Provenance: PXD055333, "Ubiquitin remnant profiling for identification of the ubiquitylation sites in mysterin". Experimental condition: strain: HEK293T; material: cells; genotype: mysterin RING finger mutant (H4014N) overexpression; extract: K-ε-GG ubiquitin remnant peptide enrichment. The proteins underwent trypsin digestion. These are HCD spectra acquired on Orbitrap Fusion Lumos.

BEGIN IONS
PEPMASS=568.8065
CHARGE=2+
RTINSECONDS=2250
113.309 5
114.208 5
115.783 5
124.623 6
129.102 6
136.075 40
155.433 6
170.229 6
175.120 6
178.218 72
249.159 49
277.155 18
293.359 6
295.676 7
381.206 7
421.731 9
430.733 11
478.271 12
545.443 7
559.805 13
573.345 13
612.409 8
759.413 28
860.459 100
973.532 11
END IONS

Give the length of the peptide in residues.
A total of 9 residues.

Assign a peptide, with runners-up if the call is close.
* YLTGEK[+114.0429]GVR (high, 99%)

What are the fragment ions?
  175.120 y1
  573.345 y4
  759.413 y6
  860.459 y7
  430.733 y7^2
  973.532 y8
  277.155 b2
  421.731 y7-H2O^2
  478.271 y8-H2O^2
  249.159 a2
  559.805 p-H2O^2
  136.075 Y immonium

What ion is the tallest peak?
At m/z 860.459 the ion is y7, which denotes the last 7 residues (TGEKGVR), charge 1+.

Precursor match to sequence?
The m/z calculates to 568.8066, so the error is -0.1 ppm.

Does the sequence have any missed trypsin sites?
No, none.